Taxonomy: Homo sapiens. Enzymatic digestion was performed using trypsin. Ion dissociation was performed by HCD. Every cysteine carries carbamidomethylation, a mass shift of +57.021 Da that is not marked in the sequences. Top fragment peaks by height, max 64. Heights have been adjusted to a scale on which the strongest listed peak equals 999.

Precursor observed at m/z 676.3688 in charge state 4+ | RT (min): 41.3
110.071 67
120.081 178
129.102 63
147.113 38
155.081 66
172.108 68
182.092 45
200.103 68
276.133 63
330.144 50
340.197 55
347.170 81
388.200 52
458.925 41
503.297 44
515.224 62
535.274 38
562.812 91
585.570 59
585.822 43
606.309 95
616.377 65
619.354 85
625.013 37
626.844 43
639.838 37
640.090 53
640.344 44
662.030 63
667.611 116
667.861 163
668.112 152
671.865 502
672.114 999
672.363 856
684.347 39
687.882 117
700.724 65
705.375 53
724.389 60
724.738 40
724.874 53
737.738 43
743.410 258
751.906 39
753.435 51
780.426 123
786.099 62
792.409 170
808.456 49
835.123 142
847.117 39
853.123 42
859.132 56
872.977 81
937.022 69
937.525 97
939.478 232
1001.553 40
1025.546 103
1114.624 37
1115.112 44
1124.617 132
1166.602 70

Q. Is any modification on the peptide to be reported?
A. No.

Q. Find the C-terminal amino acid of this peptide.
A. Lysine (K).

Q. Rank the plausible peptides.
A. QAFQGAVQKELQHIVGSQHIRAEK
Estimated confidence: 99%

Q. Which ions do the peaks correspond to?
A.
147.113  y(1) +K
503.297  y(4) +RAE
616.377  y(5) +I
753.435  y(6) +H
1025.546  y(9) +GSQ
1124.617  y(10) +V
562.812  y(10) 2+
619.354  y(11) 2+ +I
687.882  y(12) 2+ +H
458.925  y(12) 3+
751.906  y(13) 2+ +Q
808.456  y(14) 2+ +L
872.977  y(15) 2+ +E
937.022  y(16) 2+ +K
625.013  y(16) 3+
700.724  y(18) 3+ +VQ
1114.624  y(20) 2+ +GA
743.410  y(20) 3+
835.123  y(22) 3+ +FQ
200.103  b(2) +QA
347.170  b(3) +F
786.099  b(21) 3+
129.102  y(1)-H2O
182.092  b(2)-H2O
330.144  b(3)-NH3
515.224  b(5)-NH3
684.347  b(7)-H2O
535.274  b(10)-H2O 2+
724.874  b(13)-NH3 2+
172.108  a(2)
671.865  prec-H2O 4+
672.114  prec-NH3 4+
276.133  internal-FQ
110.071  imm. H
120.081  imm. F
672.363  prec-NH3 4+ isotope
937.525  y(16) 2+ isotope

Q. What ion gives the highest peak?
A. m/z 672.114 corresponds to prec-NH3 4+, i.e. the whole peptide after loss of ammonia.